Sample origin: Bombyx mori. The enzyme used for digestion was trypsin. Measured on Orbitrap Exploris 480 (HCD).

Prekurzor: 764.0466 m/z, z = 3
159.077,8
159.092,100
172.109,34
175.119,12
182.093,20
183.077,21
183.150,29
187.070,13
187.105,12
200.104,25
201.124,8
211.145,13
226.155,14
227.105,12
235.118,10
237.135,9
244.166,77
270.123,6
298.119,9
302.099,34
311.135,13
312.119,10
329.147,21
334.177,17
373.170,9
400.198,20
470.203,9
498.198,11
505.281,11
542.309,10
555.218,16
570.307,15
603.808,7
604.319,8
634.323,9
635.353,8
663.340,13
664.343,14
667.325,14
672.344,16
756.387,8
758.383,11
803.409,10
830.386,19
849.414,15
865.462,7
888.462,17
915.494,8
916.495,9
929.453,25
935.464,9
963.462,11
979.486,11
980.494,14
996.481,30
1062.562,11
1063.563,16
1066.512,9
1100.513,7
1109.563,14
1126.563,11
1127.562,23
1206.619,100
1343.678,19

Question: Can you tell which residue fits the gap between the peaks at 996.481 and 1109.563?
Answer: A gap of 113.082 fits leucine or isoleucine (L/I), residue mass 113.084.

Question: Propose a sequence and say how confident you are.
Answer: QAEWGIYVHPIFSQEGGFPK
Est. probability: 0.99

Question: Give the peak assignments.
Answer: 159.092 imm. W; 172.109 a2+; 182.093 b2-H2O+; 183.077 b2-NH3+; 183.150 internal PI-CO; 200.104 b2+; 211.145 internal PI; 226.155 y2-H2O+; 235.118 internal HP; 237.135 internal VH; 244.166 y2+; 311.135 b3-H2O+; 312.119 b3-NH3+; 329.147 b3+; 334.177 internal GIY; 400.198 internal YVH; 498.198 b4-NH3+; 505.281 y5+; 555.218 b5-NH3+; 603.808 y11++; 634.323 y6+; 663.340 y12-H2O++; 667.325 b6-H2O+; 672.344 y12++; 803.409 y14++; 830.386 b7-H2O+; 849.414 y8+; 888.462 y16++; 929.453 b8-H2O+; 996.481 y9+; 1066.512 b9-H2O+; 1109.563 y10+; 1206.619 y11+; 1343.678 y12+
Probable second peptide in the scan: GEDVFDTVLM(ox)ATGR (2+), giving 175.119 y1+; 187.070 b2+; 302.099 b3+; 664.343 y6+; 979.486 y9+; 1126.563 y10+